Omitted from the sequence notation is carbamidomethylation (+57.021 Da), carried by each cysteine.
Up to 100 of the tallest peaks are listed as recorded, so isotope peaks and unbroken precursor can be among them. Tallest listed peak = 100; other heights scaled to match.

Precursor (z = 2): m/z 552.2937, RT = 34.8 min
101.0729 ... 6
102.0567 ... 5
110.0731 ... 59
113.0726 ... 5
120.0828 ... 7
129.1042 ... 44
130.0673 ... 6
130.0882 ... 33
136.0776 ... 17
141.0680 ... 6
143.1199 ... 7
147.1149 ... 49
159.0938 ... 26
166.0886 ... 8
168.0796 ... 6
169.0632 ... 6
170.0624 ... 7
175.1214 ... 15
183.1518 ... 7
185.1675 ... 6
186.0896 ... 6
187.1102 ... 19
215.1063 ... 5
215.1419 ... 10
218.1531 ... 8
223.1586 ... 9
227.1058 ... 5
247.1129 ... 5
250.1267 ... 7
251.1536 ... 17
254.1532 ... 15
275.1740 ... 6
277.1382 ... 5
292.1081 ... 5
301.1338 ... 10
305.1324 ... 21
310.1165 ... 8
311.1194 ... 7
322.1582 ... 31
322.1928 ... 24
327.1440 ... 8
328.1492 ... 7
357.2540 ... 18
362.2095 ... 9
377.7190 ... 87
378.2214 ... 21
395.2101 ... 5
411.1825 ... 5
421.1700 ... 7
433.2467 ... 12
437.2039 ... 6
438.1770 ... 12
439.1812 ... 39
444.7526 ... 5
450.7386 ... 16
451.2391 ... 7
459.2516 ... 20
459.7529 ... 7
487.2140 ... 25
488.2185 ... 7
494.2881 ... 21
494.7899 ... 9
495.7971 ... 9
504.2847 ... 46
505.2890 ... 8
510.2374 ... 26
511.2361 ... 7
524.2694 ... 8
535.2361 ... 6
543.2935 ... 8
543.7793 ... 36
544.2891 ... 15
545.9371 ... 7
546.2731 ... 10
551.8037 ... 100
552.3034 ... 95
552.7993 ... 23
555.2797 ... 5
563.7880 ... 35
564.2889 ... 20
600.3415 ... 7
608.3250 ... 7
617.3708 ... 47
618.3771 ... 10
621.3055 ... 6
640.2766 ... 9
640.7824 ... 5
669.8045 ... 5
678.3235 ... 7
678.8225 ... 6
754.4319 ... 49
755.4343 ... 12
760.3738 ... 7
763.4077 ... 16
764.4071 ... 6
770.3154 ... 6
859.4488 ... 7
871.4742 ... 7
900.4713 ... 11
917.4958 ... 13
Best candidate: WYHLAASGAK
ID confidence: 99%
Close rivals: -
Mods: none
Molecular formula: C52H74N14O13
Error: +15.3 ppm
Bond coverage: 9 of 9
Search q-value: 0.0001
Peak identities:
y1: 147.1149
y2: 218.1531
y3: 275.1740
y4: 362.2095
y5: 433.2467
y6: 504.2847
y7: 617.3708
y8: 754.4319
y8++: 377.7190
y9: 917.4958
y9++: 459.2516
b3: 487.2140
y1-H2O: 129.1042
y1-NH3: 130.0882
y7-NH3: 600.3415
y9-NH3: 900.4713
y9-NH3++: 450.7386
a2: 322.1582
p-H2O++: 543.2935
p-NH3++: 543.7793
int HL-CO: 223.1586
int HL: 251.1536
int YH: 301.1338
int HLA: 322.1928
imm(H): 110.0731
imm(Y): 136.0776
imm(W): 159.0938
y8++ 13C: 378.2214
y9-NH3++ 13C: 451.2391
y9++ 13C: 459.7529
b3 13C: 488.2185
y6 13C: 505.2890
y7 13C: 618.3771
y8 13C: 755.4343

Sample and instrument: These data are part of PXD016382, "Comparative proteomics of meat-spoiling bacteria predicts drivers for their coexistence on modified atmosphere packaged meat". Sample conditions: material: bacterial cells; medium: meat simulation medium; time: exponential growth phase. Enzymatic digestion was performed using trypsin. Instrument = Q Exactive HF-X; fragmentation = HCD.